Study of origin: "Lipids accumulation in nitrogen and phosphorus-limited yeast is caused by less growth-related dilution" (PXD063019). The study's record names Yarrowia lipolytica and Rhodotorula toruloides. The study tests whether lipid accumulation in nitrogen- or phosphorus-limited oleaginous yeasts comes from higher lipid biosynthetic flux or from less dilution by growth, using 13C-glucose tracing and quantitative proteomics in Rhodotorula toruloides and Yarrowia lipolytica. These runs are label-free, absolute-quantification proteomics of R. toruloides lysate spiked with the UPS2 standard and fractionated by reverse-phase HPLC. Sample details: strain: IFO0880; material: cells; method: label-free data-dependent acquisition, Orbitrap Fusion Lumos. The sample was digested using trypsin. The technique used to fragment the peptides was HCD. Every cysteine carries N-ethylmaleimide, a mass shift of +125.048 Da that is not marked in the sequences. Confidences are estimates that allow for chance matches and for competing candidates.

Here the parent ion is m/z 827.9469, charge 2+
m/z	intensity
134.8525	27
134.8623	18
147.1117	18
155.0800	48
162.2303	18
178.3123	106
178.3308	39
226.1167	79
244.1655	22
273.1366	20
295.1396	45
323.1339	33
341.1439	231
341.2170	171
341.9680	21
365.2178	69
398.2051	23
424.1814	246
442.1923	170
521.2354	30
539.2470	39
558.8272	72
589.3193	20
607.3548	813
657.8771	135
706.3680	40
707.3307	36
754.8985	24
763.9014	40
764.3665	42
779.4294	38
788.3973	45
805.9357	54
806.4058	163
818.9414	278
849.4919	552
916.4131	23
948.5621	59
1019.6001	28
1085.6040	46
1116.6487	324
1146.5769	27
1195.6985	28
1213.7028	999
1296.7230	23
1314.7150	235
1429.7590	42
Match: PGADTPPAVPSRPAPPK (0.99)
Modified residues: none
Formula: C74H119N21O22
Monoisotopic mass: 1653.8839 Da
Matched intensity: 86%
Bonds covered: 13 of 16
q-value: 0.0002
Measured neutral mass: 1653.879 Da
Cleavage: one end was not made by the enzyme
Order not shown by the fragments: P10-R12, P13-A14
Fragment matches: [(147.1117, "y1 +K"), (244.1655, "y2 +P"), (341.2170, "y3 +P"), (849.4919, "y8"), (948.5621, "y9 +V"), (1019.6001, "y10 +A"), (1116.6487, "y11 +P"), (558.8272, "y11++"), (1213.7028, "y12 +P"), (607.3548, "y12++"), (657.8771, "y13++ +T"), (1429.7590, "y14 +D"), (779.4294, "y16++ +GA"), (155.0800, "b2 +PG"), (226.1167, "b3 +A"), (341.1439, "b4 +D"), (442.1923, "b5 +T"), (539.2470, "b6 +P"), (707.3307, "b8 +PA"), (806.4058, "b9 +V"), (1146.5769, "b12 +PSR"), (706.3680, "b15++ +PAP"), (754.8985, "b16++ +P"), (1195.6985, "y12-H2O"), (1296.7230, "y13-H2O"), (323.1339, "b4-H2O"), (424.1814, "b5-H2O"), (521.2354, "b6-H2O"), (788.3973, "b9-H2O"), (818.9414, "parent-H2O++"), (365.2178, "internal-PPAV")]